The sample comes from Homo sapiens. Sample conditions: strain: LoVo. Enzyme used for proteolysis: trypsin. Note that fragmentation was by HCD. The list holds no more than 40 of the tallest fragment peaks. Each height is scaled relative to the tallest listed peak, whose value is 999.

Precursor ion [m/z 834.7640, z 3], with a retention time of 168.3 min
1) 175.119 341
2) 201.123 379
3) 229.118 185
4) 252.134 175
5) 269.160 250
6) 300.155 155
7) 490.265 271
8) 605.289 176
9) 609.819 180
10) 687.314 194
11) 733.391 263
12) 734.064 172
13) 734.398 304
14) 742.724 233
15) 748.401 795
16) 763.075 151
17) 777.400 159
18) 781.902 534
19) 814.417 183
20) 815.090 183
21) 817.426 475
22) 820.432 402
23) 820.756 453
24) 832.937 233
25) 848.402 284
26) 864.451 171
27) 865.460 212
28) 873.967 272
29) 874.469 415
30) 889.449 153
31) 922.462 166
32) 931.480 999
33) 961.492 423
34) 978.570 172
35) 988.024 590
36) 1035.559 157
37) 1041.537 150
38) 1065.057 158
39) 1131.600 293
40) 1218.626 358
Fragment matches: 175.119 = y1 | 201.123 = SL internal | 229.118 = ID internal | 300.155 = DLA internal | 490.265 = y4 | 605.289 = y5 | 609.819 = y11++ | 733.391 = y6 | 734.064 = y21+++ | 734.398 = y21+++ isotope | 763.075 = y22+++ | 781.902 = y15++ | 817.426 = y16++ | 848.402 = y7 | 865.460 = y17-NH3++ | 873.967 = y17++ | 874.469 = y17++ isotope | 922.462 = b9-H2O | 931.480 = y18++ | 961.492 = y8 | 988.024 = y19++ | 1131.600 = y10 | 1218.626 = y11
Candidates, best first:
1. [Carbamyl]-GDSPKIDLAGSSLSGILDKDLSDR	near certain
Mods: carbamylation on the N-terminus
Explained intensity: 64%
Source protein: SH3 domain-containing kinase-binding protein 1 (SH3KBP1, Q96B97)
Residues: 434-457
Protein's organism: Homo sapiens
Observed mass: 2501.270 Da
Order not fixed by the main ion series: G1-D2, P4-K5, G10-L13, G15-I16, L21-D23